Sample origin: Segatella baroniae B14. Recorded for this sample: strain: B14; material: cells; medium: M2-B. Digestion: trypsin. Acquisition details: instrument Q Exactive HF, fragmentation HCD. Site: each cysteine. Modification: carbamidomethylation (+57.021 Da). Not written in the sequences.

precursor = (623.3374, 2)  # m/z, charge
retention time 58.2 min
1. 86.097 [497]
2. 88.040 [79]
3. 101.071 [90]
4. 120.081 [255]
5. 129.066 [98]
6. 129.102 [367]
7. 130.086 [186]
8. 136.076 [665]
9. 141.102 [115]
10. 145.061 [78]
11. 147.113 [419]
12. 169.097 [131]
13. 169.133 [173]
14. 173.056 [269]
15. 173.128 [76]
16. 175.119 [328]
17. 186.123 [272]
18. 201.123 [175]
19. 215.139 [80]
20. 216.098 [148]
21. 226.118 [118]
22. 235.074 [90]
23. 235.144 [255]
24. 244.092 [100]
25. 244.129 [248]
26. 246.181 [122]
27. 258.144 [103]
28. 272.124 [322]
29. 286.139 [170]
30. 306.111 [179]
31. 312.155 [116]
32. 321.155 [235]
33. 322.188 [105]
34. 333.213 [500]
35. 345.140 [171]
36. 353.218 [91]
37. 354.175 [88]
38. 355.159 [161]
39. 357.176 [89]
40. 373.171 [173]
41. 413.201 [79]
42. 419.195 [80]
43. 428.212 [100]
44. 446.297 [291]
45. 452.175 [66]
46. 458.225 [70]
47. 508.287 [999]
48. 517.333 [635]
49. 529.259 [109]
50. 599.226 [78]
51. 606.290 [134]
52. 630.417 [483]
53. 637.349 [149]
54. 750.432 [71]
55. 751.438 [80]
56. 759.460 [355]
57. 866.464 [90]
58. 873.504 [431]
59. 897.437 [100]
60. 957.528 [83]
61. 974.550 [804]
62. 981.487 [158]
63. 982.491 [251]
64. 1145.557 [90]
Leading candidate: DGVTNEIALSVK [99%]
Molecular formula: C53H92N14O20; Precursor error: -0.8 ppm; Explained intensity: 57%; Backbone bonds with an ion: 10 of 11; Organism: Segatella baroniae; Measured neutral mass: 1244.660 Da; Order taken from the database: D1-G2
Peak labels: 86.10 -> Imm-L/I, 88.04 -> a1, 129.10 -> y1-H2O, 130.09 -> y1-NH3, 145.06 -> a2, 147.11 -> y1, 173.06 -> b2, 173.13 -> internal VT-CO, 201.12 -> internal VT, 216.10 -> internal TN, 244.09 -> internal NE, 244.13 -> a3, 246.18 -> y2, 258.14 -> internal GVT, 272.12 -> b3, 333.21 -> y3, 345.14 -> internal TNE, 355.16 -> b4-H2O, 357.18 -> internal NEI, 373.17 -> b4, 428.21 -> internal NEIA, 446.30 -> y4, 458.23 -> internal TNEI, 517.33 -> y5, 599.23 -> b6-NH3, 630.42 -> y6, 759.46 -> y7, 873.50 -> y8, 957.53 -> y9-NH3, 974.55 -> y9, 982.49 -> b10-H2O